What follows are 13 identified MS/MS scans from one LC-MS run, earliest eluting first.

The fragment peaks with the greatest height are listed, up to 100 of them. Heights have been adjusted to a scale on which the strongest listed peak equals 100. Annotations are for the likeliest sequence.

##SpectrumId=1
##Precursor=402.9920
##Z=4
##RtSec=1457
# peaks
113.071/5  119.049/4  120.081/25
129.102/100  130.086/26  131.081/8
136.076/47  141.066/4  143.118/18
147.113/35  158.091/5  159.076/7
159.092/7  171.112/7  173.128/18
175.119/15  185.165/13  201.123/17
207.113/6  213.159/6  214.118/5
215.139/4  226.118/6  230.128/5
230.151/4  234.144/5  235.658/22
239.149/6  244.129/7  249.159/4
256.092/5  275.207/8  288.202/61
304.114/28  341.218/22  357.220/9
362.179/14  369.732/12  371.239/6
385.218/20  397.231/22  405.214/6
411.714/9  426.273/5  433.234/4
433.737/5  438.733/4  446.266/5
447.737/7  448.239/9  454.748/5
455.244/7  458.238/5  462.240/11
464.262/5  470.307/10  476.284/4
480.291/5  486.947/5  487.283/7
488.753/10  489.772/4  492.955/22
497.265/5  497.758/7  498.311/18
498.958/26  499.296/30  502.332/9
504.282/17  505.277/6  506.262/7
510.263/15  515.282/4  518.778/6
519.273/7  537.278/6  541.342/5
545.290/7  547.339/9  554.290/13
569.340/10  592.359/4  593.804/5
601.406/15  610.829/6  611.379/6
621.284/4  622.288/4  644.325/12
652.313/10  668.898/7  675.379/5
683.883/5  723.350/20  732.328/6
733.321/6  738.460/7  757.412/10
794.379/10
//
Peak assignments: 147.113 = y1, 275.207 = y2, 502.332 = y4, 601.406 = y5, 738.460 = y6, 369.732 = y6^2, 426.273 = y7^2, 547.339 = y9^2, 611.379 = y10^2, 668.898 = y11^2, 446.266 = y11^3, 498.958 = y13^3, 171.112 = b2, 515.282 = b5, 757.412 = b7, 504.282 = b9^2, 610.829 = b11^2, 129.102 = y1-18, 130.086 = y1-17, 497.265 = b5-18, 545.290 = b10-17^2, 143.118 = a2, 487.283 = a5, 464.262 = internal-IHVN, 499.296 = y13^3 13C
Top hit: IGTDKIEIHVNLKK picked at isotope +1, very strong
Intensity explained: 33% | Observed mass: 1607.939 Da (M+1 peak)

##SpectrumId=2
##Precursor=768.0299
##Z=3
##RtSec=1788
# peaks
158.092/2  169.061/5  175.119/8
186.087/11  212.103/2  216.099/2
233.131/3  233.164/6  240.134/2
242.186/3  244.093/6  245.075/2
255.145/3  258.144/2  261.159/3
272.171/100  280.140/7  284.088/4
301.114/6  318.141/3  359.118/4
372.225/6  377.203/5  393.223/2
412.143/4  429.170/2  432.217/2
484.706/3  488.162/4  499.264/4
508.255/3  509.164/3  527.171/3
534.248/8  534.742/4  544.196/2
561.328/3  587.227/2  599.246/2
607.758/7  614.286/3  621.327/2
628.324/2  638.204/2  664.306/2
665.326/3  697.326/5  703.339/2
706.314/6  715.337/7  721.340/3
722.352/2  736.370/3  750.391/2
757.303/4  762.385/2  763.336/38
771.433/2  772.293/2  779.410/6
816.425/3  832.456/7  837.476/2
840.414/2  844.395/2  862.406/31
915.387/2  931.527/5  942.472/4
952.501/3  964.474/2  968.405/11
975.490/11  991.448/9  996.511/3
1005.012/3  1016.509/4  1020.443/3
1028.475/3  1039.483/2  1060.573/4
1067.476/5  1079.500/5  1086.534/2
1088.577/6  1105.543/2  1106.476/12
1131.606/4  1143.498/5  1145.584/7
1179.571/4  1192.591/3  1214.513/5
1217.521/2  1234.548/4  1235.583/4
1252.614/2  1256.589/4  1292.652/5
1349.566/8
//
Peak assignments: 499.264 = y5, 614.286 = y6, 715.337 = y7, 862.406 = y8, 975.490 = y9, 1088.577 = y10, 757.303 = b7, 968.405 = b9, 484.706 = b9^2, 1067.476 = b10, 534.248 = b10^2, 1214.513 = b11, 607.758 = b11^2, 664.306 = b12^2, 697.326 = y7-18, 844.395 = y8-18, 599.246 = b11-17^2, 1039.483 = a10, 216.099 = internal-GGT
Top hit: N(deam)GDRPESPNVM(ox)IIFTDGGTHK, strong
Mass error: -0.7 ppm | Intensity explained: 22% | Observed mass: 2301.068 Da

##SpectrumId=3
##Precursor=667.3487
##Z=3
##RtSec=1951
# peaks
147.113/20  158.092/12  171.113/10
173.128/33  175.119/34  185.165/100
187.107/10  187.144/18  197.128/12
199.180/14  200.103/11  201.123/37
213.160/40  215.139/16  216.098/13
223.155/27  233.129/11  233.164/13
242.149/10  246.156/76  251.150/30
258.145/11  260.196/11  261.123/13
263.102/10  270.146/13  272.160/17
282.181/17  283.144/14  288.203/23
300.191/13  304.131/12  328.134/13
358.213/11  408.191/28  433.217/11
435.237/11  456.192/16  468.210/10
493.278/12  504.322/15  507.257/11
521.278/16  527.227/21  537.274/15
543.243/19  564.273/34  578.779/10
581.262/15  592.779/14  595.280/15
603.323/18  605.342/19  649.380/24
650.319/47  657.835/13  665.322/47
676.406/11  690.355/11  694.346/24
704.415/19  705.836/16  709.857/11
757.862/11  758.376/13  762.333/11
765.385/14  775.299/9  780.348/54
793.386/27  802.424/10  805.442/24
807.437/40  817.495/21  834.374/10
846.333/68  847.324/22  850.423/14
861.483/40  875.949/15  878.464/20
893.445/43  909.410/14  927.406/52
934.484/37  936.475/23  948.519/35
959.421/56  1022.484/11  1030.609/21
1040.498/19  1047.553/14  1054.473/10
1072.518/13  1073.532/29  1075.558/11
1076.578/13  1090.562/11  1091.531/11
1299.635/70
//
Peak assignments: 175.119 = y1, 246.156 = y2, 807.437 = y7, 936.475 = y8, 1073.532 = y9, 537.274 = y9^2, 1299.635 = y11, 650.319 = y11^2, 757.862 = y13^2, 793.386 = y14^2, 893.445 = y16^2, 213.160 = b2, 300.191 = b3, 158.092 = y1-17, 705.836 = y12-17^2, 282.181 = b3-18, 185.165 = a2, 272.160 = internal-SLA
Top hit: LVSLASQPEHESFVLDAR picked at isotope +2, very strong
Intensity explained: 29% | Observed mass: 1999.024 Da (M+2 peak)

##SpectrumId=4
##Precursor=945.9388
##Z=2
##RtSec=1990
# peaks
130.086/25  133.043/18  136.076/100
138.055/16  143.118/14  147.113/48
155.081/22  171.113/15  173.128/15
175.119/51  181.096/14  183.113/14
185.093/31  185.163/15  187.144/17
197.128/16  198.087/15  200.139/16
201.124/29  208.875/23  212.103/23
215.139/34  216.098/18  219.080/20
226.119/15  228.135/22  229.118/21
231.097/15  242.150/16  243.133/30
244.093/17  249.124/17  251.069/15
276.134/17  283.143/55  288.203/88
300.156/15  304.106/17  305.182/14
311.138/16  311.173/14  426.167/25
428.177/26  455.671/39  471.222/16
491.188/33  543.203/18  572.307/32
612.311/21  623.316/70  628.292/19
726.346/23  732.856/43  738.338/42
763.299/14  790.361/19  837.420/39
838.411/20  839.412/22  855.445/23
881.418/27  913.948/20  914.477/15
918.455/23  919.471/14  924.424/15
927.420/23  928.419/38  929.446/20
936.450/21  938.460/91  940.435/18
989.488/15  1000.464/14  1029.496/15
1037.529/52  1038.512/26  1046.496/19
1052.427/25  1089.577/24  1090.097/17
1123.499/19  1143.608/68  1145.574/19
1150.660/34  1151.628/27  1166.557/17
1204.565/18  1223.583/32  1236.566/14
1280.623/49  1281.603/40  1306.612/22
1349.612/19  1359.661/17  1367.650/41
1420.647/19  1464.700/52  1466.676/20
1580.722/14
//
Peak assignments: 175.119 = y1, 288.203 = y2, 623.316 = y5, 738.338 = y6, 837.420 = y7, 938.460 = y8, 1037.529 = y9, 1166.557 = y10, 1223.583 = y11, 612.311 = y11^2, 1280.623 = y12, 1367.650 = y13, 1464.700 = y14, 732.856 = y14^2, 790.361 = y15^2, 311.138 = b2, 426.167 = b3, 1349.612 = y13-18, 283.143 = a2, 244.093 = internal-GGE, 428.177 = internal-PSGGE, 136.076 = imm(Y)
Top hit: FYDPSGGEVTVDGYDIR picked at isotope +1, very strong
Intensity explained: 37% | Observed mass: 1889.863 Da (M+1 peak)

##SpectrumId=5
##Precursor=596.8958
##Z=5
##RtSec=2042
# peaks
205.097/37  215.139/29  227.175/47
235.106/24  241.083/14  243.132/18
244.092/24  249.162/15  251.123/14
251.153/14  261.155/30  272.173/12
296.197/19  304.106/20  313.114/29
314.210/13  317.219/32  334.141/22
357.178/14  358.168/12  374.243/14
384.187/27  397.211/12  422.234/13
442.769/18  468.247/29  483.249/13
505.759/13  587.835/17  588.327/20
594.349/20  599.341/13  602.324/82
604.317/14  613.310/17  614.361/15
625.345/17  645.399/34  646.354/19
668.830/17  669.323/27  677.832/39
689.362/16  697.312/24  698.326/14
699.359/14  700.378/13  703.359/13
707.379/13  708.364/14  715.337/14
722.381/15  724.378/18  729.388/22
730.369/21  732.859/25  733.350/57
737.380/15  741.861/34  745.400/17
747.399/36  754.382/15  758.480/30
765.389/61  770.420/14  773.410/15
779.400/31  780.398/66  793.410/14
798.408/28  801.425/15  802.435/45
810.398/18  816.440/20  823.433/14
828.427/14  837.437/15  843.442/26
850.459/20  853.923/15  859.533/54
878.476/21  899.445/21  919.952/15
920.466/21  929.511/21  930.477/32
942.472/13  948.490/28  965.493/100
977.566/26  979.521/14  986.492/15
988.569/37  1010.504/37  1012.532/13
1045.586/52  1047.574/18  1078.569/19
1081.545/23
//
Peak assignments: 261.155 = y2, 374.243 = y3, 625.345 = y5, 613.310 = y10^2, 677.832 = y11^2, 741.861 = y12^2, 798.408 = y13^2, 919.952 = y15^2, 899.445 = b8, 1012.532 = b9, 707.379 = y6-17, 1078.569 = y9-18, 604.317 = y10-18^2, 668.830 = y11-18^2, 669.323 = y11-17^2, 732.859 = y12-18^2, 733.350 = y12-17^2, 853.923 = y14-17^2
Top hit: ALEEAKQELEDQLQEEEDKVNHLNK picked at isotope +1, strong
Intensity explained: 17% | Observed mass: 2979.443 Da (M+1 peak)

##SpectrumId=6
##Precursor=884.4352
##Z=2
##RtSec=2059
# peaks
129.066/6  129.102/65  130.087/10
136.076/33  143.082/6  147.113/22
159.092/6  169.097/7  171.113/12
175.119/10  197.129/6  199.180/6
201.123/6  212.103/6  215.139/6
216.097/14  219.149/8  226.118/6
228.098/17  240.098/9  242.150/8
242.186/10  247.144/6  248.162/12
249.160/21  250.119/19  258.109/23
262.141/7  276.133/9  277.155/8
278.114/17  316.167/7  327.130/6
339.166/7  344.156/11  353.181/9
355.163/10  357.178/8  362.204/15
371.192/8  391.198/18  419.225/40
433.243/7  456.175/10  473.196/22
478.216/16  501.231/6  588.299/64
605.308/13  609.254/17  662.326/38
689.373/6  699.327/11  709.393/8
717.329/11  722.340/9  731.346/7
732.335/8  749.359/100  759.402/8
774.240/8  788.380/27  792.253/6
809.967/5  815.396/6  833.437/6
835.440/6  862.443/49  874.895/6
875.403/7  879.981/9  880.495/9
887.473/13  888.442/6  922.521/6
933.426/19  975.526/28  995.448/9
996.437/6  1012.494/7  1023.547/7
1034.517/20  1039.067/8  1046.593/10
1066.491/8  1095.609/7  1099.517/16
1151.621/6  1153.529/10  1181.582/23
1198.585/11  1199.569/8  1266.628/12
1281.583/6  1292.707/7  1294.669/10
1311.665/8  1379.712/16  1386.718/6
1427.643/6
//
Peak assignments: 147.113 = y1, 362.204 = y3, 588.299 = y5, 788.380 = y7, 1034.517 = y9, 1181.582 = y10, 1294.669 = y11, 216.097 = b2, 344.156 = b3, 473.196 = b4, 129.102 = y1-18, 130.087 = y1-17, 699.327 = y6-18, 327.130 = b3-17, 456.175 = b4-17, 353.181 = internal-QEI-18, 355.163 = internal-PEQ, 371.192 = internal-QEI
Top hit: TNQEIFFVAEPEQSK picked at isotope +1, very strong
Intensity explained: 27% | Observed mass: 1766.856 Da (M+1 peak)

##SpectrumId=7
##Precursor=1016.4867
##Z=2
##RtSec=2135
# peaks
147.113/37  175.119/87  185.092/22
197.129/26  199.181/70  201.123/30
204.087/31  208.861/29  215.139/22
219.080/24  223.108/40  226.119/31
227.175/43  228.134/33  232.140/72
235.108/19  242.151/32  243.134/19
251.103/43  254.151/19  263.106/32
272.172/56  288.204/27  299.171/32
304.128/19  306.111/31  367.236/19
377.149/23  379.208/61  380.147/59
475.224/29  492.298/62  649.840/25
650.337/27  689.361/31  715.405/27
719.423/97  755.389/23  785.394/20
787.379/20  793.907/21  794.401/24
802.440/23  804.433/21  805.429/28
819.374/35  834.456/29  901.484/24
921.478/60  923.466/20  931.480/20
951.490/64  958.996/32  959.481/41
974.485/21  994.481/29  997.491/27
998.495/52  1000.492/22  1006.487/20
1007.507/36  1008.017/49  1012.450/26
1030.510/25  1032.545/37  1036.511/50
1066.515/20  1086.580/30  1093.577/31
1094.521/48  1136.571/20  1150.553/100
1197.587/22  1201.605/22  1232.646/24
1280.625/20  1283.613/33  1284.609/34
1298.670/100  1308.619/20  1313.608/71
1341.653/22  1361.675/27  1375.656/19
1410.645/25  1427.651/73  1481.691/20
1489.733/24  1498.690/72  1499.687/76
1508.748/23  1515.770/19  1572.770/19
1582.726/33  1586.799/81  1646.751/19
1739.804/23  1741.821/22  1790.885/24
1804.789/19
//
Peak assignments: 175.119 = y1, 232.140 = y2, 379.208 = y3, 492.298 = y4, 719.423 = y7, 834.456 = y8, 921.478 = y9, 1036.511 = y10, 1150.553 = y11, 1313.608 = y12, 1427.651 = y13, 1498.690 = y14, 227.175 = b2, 994.481 = b9, 1410.645 = y13-17, 1481.691 = y14-17, 1739.804 = y17-64, 367.236 = b4-18, 199.181 = a2, 1006.487 = prec-18^2, 228.134 = internal-GGI, 306.111 = internal-SAM(ox), 377.149 = internal-SAM(ox)A, 1499.687 = y14 13C
Top hit: IISAM(ox)ANYNDSDGGILFGR picked at isotope +2, very strong
Intensity explained: 35% | Observed mass: 2030.959 Da (M+2 peak)

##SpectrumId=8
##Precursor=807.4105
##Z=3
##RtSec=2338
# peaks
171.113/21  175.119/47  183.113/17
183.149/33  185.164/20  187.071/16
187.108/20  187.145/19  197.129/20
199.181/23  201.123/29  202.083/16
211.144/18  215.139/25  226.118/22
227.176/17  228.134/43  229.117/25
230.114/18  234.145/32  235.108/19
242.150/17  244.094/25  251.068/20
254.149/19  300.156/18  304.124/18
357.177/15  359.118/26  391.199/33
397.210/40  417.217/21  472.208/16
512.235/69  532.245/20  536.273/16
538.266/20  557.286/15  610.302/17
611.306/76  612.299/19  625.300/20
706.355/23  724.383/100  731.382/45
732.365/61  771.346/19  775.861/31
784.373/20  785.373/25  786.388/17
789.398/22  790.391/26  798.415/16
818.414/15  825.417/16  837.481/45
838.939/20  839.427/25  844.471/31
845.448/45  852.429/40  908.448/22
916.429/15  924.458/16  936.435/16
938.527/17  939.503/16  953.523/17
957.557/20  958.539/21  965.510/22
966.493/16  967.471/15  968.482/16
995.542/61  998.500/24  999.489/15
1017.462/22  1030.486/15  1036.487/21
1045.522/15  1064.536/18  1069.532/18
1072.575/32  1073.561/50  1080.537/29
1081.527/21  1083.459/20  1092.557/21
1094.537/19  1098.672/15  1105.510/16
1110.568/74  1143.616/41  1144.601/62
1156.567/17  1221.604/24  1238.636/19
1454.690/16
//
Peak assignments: 234.145 = y2, 397.210 = y3, 512.235 = y4, 611.306 = y5, 724.383 = y6, 837.481 = y7, 938.527 = y8, 995.542 = y9, 1110.568 = y10, 1238.636 = y11, 1454.690 = y13, 391.199 = b3, 538.266 = b4, 625.300 = b5, 852.429 = b7, 965.510 = b8, 1080.537 = b9, 1092.557 = y10-18, 1221.604 = y11-17, 839.427 = y15-18^2, 706.355 = b6-18, 235.108 = a2, 357.177 = internal-QLD
Top hit: FDKFSVQLDTQDGTLLVDYSK picked at isotope +1, very strong
Intensity explained: 32% | Observed mass: 2419.210 Da (M+1 peak)

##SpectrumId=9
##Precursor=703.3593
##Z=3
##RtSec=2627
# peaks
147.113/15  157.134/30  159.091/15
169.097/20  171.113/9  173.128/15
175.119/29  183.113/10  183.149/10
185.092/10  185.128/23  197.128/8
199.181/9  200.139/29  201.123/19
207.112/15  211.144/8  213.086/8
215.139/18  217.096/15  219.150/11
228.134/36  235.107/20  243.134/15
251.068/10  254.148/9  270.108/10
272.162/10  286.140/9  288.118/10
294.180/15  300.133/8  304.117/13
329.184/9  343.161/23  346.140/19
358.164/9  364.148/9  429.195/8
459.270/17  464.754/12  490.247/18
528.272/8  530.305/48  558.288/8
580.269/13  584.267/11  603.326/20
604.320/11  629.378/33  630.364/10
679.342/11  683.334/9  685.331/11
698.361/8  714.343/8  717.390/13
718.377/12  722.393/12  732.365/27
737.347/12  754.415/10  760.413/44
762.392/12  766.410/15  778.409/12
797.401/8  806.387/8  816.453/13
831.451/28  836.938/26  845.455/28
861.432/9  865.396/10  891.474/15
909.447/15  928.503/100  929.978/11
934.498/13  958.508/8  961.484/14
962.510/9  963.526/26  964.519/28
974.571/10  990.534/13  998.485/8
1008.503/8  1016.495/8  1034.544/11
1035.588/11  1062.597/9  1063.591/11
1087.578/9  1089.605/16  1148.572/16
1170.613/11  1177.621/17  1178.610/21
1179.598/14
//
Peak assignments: 175.119 = y1, 459.270 = y4, 530.305 = y5, 629.378 = y6, 760.413 = y7, 831.451 = y8, 928.503 = y9, 464.754 = y9^2, 1148.572 = y11, 243.134 = b2, 358.164 = b3, 429.195 = b4, 528.272 = b5, 698.361 = b7, 1016.495 = b11, 998.485 = b11-18, 215.139 = a2, 228.134 = internal-AVG, 286.140 = internal-DAV, 343.161 = internal-DAVG
Top hit: LEDAVGLGGFGYPAMVAVNAR picked at isotope +1, very strong
Intensity explained: 31% | Observed mass: 2107.056 Da (M+1 peak)

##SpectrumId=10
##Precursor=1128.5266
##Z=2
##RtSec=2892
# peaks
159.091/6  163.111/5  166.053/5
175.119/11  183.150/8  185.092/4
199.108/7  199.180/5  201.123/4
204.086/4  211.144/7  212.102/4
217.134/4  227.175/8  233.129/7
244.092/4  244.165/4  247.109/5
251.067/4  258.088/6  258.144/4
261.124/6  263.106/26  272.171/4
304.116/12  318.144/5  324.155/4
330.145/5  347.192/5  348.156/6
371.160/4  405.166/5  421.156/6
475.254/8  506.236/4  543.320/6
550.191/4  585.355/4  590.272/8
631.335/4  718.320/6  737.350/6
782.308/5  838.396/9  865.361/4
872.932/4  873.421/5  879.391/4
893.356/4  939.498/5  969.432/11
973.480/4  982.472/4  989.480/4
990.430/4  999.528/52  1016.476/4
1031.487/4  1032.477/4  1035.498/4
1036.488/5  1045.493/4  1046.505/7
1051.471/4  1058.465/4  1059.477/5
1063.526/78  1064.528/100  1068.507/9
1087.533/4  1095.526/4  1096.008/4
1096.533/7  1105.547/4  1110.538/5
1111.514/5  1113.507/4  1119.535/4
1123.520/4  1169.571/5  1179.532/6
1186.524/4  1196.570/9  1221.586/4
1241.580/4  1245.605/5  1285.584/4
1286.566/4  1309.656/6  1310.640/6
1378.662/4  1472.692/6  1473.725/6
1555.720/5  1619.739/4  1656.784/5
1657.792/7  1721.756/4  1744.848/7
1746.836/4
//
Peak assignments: 347.192 = y3, 475.254 = y4, 590.272 = y5, 737.350 = y6, 838.396 = y7, 969.432 = y8, 1068.507 = y9, 1196.570 = y10, 1309.656 = y11, 1472.692 = y12, 1619.739 = y13, 261.124 = b2, 348.156 = b3, 782.308 = b6, 1058.465 = b8, 1186.524 = b9, 1285.584 = b10, 258.144 = y2-18, 1051.471 = y9-17, 1179.532 = y10-17, 1656.784 = y14-64, 330.145 = b3-18, 718.320 = b6-64, 1221.586 = b10-64, 233.129 = a2, 159.091 = imm(W), 1059.477 = b8 13C, 1657.792 = y14-64 13C
Top hit: YPSWTM(ox)YIQVMTFDQAEK picked at isotope +2, strong
Intensity explained: 22% | Observed mass: 2255.039 Da (M+2 peak)

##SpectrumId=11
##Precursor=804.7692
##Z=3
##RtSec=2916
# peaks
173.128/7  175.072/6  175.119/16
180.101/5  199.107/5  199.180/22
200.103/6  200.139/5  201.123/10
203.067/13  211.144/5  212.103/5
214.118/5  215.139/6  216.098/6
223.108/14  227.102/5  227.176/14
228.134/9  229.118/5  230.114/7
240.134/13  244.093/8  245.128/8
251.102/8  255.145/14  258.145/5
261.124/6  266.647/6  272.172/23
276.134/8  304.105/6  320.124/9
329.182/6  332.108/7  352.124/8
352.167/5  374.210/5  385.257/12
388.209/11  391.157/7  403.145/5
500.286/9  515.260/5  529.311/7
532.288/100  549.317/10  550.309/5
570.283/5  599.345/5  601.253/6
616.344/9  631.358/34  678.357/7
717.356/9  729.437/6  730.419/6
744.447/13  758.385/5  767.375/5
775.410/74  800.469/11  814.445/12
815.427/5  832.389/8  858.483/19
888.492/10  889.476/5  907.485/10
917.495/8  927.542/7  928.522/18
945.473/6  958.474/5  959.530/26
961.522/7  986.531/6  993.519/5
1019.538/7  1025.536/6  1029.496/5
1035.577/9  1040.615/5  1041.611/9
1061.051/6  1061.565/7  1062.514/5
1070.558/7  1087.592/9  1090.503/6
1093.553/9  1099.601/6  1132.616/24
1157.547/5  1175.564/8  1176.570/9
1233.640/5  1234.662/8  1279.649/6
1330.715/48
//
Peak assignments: 175.119 = y1, 549.317 = y4, 678.357 = y5, 775.410 = y6, 388.209 = y6^2, 888.492 = y7, 1132.616 = y9, 1330.715 = y11, 917.495 = y15^2, 1019.538 = y17^2, 227.176 = b2, 374.210 = b3, 532.288 = y4-17, 266.647 = y4-17^2, 758.385 = y6-17, 889.476 = b8-64, 199.180 = a2, 352.167 = internal-GFF
Top hit: ILM(ox)GFFVEKPTPFIPEFLNR picked at isotope +1, very strong
Intensity explained: 36% | Observed mass: 2411.286 Da (M+1 peak)

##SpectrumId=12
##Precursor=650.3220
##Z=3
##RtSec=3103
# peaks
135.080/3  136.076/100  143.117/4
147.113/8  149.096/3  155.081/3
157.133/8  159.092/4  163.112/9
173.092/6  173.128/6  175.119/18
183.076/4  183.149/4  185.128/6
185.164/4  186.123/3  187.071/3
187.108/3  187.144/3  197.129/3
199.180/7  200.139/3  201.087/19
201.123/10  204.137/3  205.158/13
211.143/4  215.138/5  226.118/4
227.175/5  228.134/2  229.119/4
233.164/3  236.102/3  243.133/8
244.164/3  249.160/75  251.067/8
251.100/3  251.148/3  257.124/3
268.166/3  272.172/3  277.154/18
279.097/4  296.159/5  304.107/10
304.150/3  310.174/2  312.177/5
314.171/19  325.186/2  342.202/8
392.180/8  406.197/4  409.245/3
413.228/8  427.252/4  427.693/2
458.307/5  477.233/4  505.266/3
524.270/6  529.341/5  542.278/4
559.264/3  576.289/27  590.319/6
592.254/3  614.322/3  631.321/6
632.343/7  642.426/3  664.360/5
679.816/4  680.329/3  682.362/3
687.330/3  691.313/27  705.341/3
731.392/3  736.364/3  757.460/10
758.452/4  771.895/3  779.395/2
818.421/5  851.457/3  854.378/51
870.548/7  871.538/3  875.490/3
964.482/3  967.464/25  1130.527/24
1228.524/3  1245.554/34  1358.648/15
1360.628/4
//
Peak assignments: 175.119 = y1, 312.177 = y2, 413.228 = y3, 576.289 = y4, 691.313 = y5, 854.378 = y6, 427.693 = y6^2, 967.464 = y7, 1130.527 = y8, 1245.554 = y9, 1358.648 = y10, 679.816 = y10^2, 736.364 = y11^2, 277.154 = b2, 406.197 = b3, 477.233 = b4, 590.319 = b5, 559.264 = y4-17, 1228.524 = y9-17, 249.160 = a2, 157.133 = internal-AL-28, 173.092 = internal-EA-28, 183.076 = internal-EA-18, 185.128 = internal-AL, 199.180 = internal-LL-28, 201.087 = internal-EA, 201.123 = internal-LD-28, 215.138 = internal-IE-28, 227.175 = internal-LL, 229.119 = internal-LD, 243.133 = internal-IE, 279.097 = internal-DY, 296.159 = internal-IEA-18, 314.171 = internal-IEA, 342.202 = internal-LLD, 392.180 = internal-LDY, 427.252 = internal-IEAL, 505.266 = internal-LLDY, 136.076 = imm(Y)
Top hit: YIEALLDYLYDYTHR picked at isotope +1, very strong
Intensity explained: 70% | Observed mass: 1947.944 Da (M+1 peak)

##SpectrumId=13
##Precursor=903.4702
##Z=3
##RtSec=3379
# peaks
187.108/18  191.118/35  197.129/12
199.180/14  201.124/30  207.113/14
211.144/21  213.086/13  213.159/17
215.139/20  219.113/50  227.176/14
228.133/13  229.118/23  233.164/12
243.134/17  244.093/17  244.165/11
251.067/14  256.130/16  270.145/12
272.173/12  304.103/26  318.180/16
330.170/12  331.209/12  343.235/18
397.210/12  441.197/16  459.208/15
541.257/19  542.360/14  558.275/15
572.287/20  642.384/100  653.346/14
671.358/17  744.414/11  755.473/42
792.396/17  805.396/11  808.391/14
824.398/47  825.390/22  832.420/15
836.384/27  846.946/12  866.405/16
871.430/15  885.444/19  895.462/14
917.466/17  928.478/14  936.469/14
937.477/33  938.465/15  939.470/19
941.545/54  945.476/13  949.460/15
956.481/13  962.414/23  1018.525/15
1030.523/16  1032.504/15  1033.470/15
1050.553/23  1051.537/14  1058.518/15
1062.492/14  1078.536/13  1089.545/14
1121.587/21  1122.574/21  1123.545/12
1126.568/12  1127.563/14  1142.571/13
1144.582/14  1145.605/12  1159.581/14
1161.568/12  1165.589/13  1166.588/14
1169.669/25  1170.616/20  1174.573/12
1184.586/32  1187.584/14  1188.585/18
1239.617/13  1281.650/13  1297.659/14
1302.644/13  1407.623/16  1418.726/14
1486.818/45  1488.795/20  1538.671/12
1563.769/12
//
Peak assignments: 642.384 = y6, 755.473 = y7, 941.545 = y8, 1169.669 = y10, 229.118 = b2, 330.170 = b3, 459.208 = b4, 572.287 = b5, 671.358 = b6, 1188.585 = b11, 441.197 = b4-18, 653.346 = b6-18, 201.124 = a2, 397.210 = internal-PLEG
Top hit: LDTEIVSTVETGYQDLWLPLEGVK picked at isotope +3, strong
Intensity explained: 21% | Observed mass: 2707.389 Da (M+3 peak)

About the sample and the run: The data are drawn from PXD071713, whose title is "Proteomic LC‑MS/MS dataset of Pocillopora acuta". Organism: Pocillopora acuta. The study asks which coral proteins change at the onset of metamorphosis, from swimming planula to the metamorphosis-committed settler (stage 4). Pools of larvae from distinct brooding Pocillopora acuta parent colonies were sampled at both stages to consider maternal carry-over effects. Pools of 10 larvae extracted with TFA and neutralised with Tris, reduced (TCEP), alkylated (chloroacetamide), trypsin-digested and C18-desalted. NanoLC on CSH C18 with a 45 min gradient, Q Exactive HF, positive ESI, Top20 DDA. Digest: trypsin. Instrument and fragmentation method: Q Exactive HF, HCD.